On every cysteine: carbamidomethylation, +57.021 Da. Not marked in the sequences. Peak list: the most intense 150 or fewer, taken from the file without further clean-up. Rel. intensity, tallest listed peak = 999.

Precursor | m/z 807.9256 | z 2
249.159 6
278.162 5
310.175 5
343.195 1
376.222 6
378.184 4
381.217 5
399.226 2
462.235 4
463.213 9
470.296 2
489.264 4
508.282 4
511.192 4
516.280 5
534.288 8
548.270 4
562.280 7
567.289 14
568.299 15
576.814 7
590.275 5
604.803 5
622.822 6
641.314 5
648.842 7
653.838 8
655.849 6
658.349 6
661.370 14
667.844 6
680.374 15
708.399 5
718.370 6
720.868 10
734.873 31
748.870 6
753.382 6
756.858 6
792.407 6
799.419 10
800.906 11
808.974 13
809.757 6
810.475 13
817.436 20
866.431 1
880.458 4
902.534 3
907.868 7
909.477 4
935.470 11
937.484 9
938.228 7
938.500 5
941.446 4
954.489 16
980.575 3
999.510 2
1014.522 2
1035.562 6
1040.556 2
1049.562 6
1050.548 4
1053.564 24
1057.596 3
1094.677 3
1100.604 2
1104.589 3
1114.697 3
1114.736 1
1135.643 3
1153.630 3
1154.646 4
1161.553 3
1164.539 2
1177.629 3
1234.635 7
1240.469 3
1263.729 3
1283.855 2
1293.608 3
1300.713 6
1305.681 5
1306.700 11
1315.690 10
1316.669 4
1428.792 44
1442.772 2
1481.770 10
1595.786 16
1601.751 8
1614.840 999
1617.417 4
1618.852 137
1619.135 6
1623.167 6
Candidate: GELYVVHHLWAYK (confidence 90%)
Mods: none | Calculated monoisotopic mass: 1613.8354 Da | Error: +0.7 ppm | Intensity explained: 71% | Bonds covered: 11 of 12 | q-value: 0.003 | Protein match: Protein NipSnap homolog 1 (Nipsnap1, O55125) | Location: 226-238 | Measured neutral mass: 1613.837 Da | Peptide ends: one end was not made by the enzyme | Residues the ladder does not order: G1-E2
Peak annotations:
310.175  y2+
381.217  y3+
463.213  b4+
534.288  a5+
562.280  b5+
567.289  y4+
568.299  y9-NH3++
576.814  y9++
658.349  y10++
680.374  y5+
734.873  b12++
799.419  parent-NH3++
817.436  y6+
935.470  b8+
937.484  y7-NH3+
954.489  y7+
1053.564  y8+
1234.635  b10+
1305.681  b11+
1315.690  y10+
1428.792  y11+
1614.840  parent+

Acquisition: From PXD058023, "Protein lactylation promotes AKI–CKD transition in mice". organism=Mus musculus. Conditions of this sample: material: kidney. Protease for the digest: trypsin. Mass spectrometer used: timsTOF Pro. Note that fragments of known charge are reported as if singly charged.